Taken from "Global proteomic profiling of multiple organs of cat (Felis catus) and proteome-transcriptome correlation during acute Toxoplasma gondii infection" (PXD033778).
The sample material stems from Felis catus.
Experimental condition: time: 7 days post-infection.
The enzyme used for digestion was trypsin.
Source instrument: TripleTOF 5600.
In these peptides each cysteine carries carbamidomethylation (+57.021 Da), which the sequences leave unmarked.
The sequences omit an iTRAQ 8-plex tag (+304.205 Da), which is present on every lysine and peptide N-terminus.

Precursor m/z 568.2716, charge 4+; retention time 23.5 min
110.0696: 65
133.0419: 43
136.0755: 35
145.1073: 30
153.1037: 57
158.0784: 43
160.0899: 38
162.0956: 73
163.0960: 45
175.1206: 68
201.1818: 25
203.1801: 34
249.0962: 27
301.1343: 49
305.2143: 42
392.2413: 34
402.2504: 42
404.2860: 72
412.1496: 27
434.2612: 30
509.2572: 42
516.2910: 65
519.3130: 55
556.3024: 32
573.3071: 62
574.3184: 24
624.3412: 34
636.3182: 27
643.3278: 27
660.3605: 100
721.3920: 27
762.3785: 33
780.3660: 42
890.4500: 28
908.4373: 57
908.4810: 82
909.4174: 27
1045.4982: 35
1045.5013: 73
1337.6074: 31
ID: VDCTQHYELCSGNQVR [confident]
Modified residues: only the fixed ones | Bond coverage: 9 of 15 | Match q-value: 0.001 | Species: Felis catus | Stretches of unproven order: C3-Q5, Y7-E8, L9-S11, Q14-V15
Peak annotations: b6 = 1045.5013, b1 = 404.2860, y1 = 175.1206, Imm-H = 110.0696, y4 = 516.2910, y5 = 573.3071, b5 = 908.4373, b2 = 519.3130, Imm-C(cam) = 133.0419, intact tag = 305.2143, y3 = 402.2504, Imm-Y = 136.0755, b4-H2O = 762.3785, b8 = 1337.6074, b5-H2O = 890.4500, y6-NH3 = 643.3278